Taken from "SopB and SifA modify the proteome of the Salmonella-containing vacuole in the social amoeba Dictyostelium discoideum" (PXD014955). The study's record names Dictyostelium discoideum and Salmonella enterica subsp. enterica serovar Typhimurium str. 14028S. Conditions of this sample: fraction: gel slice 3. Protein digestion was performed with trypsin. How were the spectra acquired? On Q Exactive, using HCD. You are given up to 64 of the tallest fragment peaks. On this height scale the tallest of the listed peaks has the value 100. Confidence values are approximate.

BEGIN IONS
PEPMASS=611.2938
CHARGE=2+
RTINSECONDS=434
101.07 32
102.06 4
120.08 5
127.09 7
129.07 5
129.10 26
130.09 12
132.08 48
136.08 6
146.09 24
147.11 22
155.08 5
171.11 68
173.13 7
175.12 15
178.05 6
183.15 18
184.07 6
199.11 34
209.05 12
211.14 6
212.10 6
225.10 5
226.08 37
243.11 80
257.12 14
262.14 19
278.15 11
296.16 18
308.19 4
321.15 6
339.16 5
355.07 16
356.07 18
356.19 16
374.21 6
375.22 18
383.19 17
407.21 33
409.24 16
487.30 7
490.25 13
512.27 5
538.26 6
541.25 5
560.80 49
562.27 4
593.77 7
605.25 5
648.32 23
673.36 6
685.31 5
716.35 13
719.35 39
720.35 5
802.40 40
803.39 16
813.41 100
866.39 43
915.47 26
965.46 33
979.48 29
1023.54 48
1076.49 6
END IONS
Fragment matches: 101.07 imm. Q, 129.10 y1-H2O, 130.09 y1-NH3, 147.11 y1, 225.10 b2-H2O, 226.08 b2-NH3, 243.11 b2, 262.14 y2, 339.16 b3-NH3, 356.19 b3, 375.22 y3, 490.25 y4, 648.32 y6, 719.35 y7, 866.39 y8, 915.47 y9-CH4SO, 979.48 y9
ID: NQIM[Oxidation]ASADIDK 0.99
Modifications: oxidation on M4 | Molecular formula: C49H84N14O20S | Mass error: +1.9 ppm | Matched intensity: 36% | Bond coverage: 8 of 10 | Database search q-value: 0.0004 | Protein: PH domain-containing protein (DDB_G0268384, Q55FY1) | Taxon: Dictyostelium discoideum | Order not fixed by the main ion series: N1-Q2, S6-A7